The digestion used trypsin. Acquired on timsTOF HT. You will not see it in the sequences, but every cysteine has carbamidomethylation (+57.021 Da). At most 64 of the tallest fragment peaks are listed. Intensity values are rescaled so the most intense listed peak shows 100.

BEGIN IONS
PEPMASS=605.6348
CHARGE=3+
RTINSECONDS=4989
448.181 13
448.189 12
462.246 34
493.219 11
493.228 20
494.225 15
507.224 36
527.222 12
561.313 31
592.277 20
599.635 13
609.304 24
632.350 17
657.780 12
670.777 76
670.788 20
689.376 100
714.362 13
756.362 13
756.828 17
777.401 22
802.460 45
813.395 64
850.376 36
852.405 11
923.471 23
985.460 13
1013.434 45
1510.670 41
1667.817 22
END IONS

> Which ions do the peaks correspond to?
y3 +WTR 462.246, y4 +V 561.313, y5 +A 632.350, y6 +G 689.376, y7 +L 802.460, y14 1667.817, b7 850.376, b8 +Y 1013.434, b8^2 507.224, b10^2 +LG 592.277, precursor-H2O^3 599.635

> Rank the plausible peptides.
FDDKWTGYLGAVWTR (confidence 99%)

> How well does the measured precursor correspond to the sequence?
The calculated m/z is 605.6335, so the error is +2.1 ppm.

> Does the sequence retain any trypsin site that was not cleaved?
1 found, after K4.

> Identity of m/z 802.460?
That's y7 at m/z 802.460, in other words the last 7 residues (LGAVWTR), charge 1+.

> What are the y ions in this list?
y3, y4, y5, y6, y7 and y14.